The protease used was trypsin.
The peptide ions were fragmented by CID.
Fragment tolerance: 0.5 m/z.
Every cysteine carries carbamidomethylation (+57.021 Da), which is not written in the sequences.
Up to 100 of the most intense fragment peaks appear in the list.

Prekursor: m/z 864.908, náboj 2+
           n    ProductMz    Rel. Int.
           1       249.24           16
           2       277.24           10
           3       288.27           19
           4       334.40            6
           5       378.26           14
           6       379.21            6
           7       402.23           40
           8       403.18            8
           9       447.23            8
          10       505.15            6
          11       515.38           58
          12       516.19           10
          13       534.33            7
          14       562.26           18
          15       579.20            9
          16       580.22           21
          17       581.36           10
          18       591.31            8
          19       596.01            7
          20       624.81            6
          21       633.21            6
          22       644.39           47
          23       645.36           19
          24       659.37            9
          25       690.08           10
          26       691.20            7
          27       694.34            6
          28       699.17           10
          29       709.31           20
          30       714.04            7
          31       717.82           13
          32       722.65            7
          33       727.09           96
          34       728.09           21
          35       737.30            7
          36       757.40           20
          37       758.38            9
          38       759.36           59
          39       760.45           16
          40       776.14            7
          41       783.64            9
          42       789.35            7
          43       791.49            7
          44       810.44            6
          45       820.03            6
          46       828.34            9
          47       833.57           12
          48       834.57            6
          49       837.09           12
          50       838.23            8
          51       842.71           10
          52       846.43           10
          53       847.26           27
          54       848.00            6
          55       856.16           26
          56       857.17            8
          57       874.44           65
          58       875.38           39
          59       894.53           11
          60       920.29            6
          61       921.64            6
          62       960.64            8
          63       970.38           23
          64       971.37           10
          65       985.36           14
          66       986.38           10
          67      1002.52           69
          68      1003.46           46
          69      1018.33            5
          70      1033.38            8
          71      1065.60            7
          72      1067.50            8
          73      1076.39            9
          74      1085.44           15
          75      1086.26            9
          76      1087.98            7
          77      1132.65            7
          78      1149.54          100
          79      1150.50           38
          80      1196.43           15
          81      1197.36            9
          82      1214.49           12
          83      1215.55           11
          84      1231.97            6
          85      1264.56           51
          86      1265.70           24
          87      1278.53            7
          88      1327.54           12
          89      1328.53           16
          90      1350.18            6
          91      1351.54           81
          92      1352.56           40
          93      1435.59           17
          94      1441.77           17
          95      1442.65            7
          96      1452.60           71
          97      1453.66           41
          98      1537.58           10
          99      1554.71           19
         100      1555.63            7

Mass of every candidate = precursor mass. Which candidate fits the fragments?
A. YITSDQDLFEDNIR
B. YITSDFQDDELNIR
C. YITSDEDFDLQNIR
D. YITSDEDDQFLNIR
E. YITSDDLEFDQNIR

Choice B (YITSDFQDDELNIR).

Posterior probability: 99%
Matched peaks: 277.24 [b2+] | 288.27 [y2+] | 378.26 [b3+] | 402.23 [y3+] | 403.18 [y3+ isotope] | 447.23 [b4-H2O+] | 515.38 [y4+] | 516.19 [y4+ isotope] | 562.26 [b5-H2O+] | 580.22 [b5+] | 581.36 [b5+ isotope] | 644.39 [y5+] | 645.36 [y5+ isotope] | 709.31 [b6-H2O+] | 727.09 [y12++] | 759.36 [y6+] | 760.45 [y6+ isotope] | 783.64 [y13++] | 856.16 [precursor-H2O++] | 874.44 [y7+] | 875.38 [y7+ isotope] | 970.38 [b8+] | 971.37 [b8+ isotope] | 1002.52 [y8+] | 1003.46 [y8+ isotope] | 1067.50 [b9-H2O+] | 1085.44 [b9+] | 1086.26 [b9+ isotope] | 1132.65 [y9-NH3+] | 1149.54 [y9+] | 1150.50 [y9+ isotope] | 1196.43 [b10-H2O+] | 1197.36 [b10-H2O+ isotope] | 1214.49 [b10+] | 1215.55 [b10+ isotope] | 1264.56 [y10+] | 1265.70 [y10+ isotope] | 1327.54 [b11+] | 1351.54 [y11+] | 1352.56 [y11+ isotope] | 1435.59 [y12-NH3+] | 1452.60 [y12+] | 1453.66 [y12+ isotope] | 1537.58 [b13-NH3+] | 1554.71 [b13+] | 1555.63 [b13+ isotope]